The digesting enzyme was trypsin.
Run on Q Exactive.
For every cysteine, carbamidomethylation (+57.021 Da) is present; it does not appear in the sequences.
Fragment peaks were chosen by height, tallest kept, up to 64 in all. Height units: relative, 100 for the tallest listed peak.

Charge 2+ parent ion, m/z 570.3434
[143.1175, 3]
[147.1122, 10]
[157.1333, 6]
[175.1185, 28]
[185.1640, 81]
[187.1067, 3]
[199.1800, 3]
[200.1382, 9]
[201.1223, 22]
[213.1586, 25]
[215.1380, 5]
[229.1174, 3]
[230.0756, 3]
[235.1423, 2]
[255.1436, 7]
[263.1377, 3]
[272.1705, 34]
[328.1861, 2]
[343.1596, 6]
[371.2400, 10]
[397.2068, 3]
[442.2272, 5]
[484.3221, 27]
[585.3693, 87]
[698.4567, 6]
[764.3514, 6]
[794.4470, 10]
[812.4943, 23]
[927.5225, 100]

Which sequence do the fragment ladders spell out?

In neutral form, the 2+ precursor at m/z 570.3434 has a mass of 1138.672 Da.

y ions, from the C-terminus, starting at water plus a proton (19.018):
y1 175.1185: +156.1007 = R
y2 272.1705: +97.0520 = P
y3 371.2400: +99.0695 = V
y4 484.3221: +113.0821 = L/I
y5 585.3693: +101.0472 = T
y6 698.4567: +113.0874 = L/I
y7 812.4943: +114.0376 = N
y8 927.5225: +115.0282 = D
From the last y ion to the intact peptide (MH+): 212.16 = maybe L/I + V; order not shown

For the b series, read from the N-terminus and start from a proton (1.007):
b2 213.1586: +212.1513 = maybe L/I + V; order not shown
b3 328.1861: +115.0275 = D
b4 442.2272: +114.0411 = N

Putting the steps together: <212.1513>DNLTLVPR. This is not a full sequence. Leu and Ile weigh the same, so both are written L.

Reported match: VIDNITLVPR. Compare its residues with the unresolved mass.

212.1513: VI, 212.152 by calculation
Calculated mass 1138.671 Da; observed 1138.672 Da.

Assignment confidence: 0.99
Assigned peaks: [(927.5225, "y8+"), (585.3693, "y5+"), (185.1640, "a2+"), (272.1705, "y2+"), (175.1185, "y1+"), (484.3221, "y4+"), (213.1586, "b2+"), (812.4943, "y7+"), (201.1223, "int. ID-CO"), (371.2400, "y3+"), (255.1436, "y2-NH3+"), (698.4567, "y6+"), (343.1596, "int. IDN"), (442.2272, "b4+"), (215.1380, "int. IT"), (230.0756, "int. DN"), (229.1174, "int. ID"), (328.1861, "b3+")]